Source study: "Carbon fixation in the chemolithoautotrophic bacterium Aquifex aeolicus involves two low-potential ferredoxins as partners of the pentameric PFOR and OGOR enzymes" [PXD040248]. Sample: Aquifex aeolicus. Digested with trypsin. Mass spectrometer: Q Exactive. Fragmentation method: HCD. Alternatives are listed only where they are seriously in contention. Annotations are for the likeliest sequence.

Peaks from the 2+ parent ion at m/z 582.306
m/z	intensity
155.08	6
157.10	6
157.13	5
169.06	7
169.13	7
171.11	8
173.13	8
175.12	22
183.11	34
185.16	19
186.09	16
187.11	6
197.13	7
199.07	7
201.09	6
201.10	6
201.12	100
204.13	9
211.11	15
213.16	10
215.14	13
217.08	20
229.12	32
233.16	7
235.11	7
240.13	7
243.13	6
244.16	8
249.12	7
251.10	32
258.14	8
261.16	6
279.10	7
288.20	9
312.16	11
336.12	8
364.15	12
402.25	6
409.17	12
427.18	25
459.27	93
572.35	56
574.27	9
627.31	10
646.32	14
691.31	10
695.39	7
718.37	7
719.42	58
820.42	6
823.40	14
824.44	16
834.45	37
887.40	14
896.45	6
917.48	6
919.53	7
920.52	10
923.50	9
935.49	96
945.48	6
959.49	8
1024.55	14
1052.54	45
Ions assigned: 175.12 [y1 +R] | 288.20 [y2 +I] | 402.25 [y3 +N] | 459.27 [y4 +G] | 572.35 [y5 +I] | 719.42 [y6 +F] | 834.45 [y7 +D] | 935.49 [y8 +T] | 229.12 [b2 +EV] | 917.48 [y8-18] | 211.11 [b2-18] | 312.16 [b3-18] | 427.18 [b4-18] | 201.12 [a2] | 171.11 [int IG] | 199.07 [int TD-18] | 217.08 [int TD] | 233.16 [int FI-28] | 261.16 [int FI] | 364.15 [int TDF]
Match: EVTDFIGNIR
P(correct): 0.99
Modified residues: none; Molecular formula: C51H82N14O17; Theoretical neutral mass: 1162.5982 Da; Intensity explained: 57%; Backbone bonds with an ion: 8 of 9; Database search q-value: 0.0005; Source protein: Lysine--tRNA ligase (lysS, O67258); Position in protein: 45-54; Protein's organism: Aquifex aeolicus; Precursor neutral mass: 1162.597 Da; Cleavage: one end was not made by the enzyme; Order taken from the database: E1-V2